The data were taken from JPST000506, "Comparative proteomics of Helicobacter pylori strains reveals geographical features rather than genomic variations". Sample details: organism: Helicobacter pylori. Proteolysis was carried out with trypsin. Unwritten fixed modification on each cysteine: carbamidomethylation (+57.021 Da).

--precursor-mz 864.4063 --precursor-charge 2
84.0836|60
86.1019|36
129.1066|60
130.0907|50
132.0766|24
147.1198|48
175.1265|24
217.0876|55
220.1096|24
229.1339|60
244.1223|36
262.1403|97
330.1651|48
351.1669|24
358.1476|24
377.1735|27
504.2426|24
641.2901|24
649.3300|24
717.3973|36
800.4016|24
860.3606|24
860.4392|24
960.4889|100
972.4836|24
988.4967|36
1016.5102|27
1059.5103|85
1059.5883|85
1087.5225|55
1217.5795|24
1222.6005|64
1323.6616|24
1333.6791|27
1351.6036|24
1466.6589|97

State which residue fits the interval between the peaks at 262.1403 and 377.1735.
The difference is 115.0332, which corresponds to aspartate (D), residue mass 115.0269.

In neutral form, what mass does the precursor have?
M = (m/z − 1.00728) × 2 = 1726.798 Da.

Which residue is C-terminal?
K, lysine.

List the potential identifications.
1. SELYRPNQVYTDDK | 0.99

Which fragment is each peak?
y2 at 262.1403, b2 at 217.0876, b3 at 330.1651, b8 at 988.4967, y3 at 377.1735, b11-H2O at 1333.6791, y5 at 641.2901, b5 at 649.3300, b7 at 860.4392, y10-H2O at 1217.5795

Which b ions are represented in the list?
b2, b3, b5, b7 and b8.

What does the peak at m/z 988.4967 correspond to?
You are looking at b8 at m/z 988.4967, which corresponds to the first 8 residues (SELYRPNQ), charge 1+.